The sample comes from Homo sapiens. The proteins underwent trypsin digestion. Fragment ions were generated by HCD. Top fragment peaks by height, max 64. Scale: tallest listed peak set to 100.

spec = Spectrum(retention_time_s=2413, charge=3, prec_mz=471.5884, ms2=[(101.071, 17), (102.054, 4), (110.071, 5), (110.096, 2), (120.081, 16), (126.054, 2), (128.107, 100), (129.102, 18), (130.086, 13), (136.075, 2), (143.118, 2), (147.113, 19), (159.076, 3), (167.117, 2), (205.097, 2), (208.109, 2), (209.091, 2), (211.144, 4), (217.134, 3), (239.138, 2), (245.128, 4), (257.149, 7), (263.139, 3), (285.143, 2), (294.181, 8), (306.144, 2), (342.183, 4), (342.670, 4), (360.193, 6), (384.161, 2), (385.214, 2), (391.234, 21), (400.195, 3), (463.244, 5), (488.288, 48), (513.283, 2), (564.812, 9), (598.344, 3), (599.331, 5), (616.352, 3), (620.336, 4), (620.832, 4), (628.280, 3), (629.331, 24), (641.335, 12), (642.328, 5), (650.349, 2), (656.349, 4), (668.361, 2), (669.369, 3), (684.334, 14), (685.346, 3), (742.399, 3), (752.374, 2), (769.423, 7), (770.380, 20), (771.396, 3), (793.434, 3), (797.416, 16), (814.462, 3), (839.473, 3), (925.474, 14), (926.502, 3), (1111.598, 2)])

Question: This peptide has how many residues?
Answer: It has 11 residues.

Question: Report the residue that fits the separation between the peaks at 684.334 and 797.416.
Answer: Difference 113.082, in line with leucine or isoleucine (L/I) (residue mass 113.084).

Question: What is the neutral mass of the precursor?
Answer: A neutral mass of 1411.743 Da follows from (m/z − 1.00728) × 3.

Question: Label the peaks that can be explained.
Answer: y1 +K = 147.113, y2 +F = 294.181, y3 +P = 391.234, y4 +P = 488.288, y5 +Q = 616.352, y9^2 = 564.812, y10^2 +E = 629.331, b2 +[+42.0106]-LE = 285.143, b5 +NRE = 684.334, b5^2 = 342.670, b6 +I = 797.416, b7 +Q = 925.474, b7^2 = 463.244, y1-H2O = 129.102, y1-NH3 = 130.086, y9-NH3 = 1111.598, a1 = 128.107, a2 = 257.149, a6 = 769.423, int. PF-CO = 217.134, int. PF = 245.128, int. PPF = 342.183, int. ENR = 400.195, Imm-Q = 101.071, Imm-E = 102.054, Imm-F = 120.081

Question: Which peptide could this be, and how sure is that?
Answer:
#1 [+42.0106]-LENREIQPPFK | 99%

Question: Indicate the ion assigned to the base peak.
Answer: The annotation at m/z 128.107 is a1, which stands for the first residue (L), charge 1+, minus CO.

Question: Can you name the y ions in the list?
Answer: y1, y2, y3, y4, y5, y9 and y10.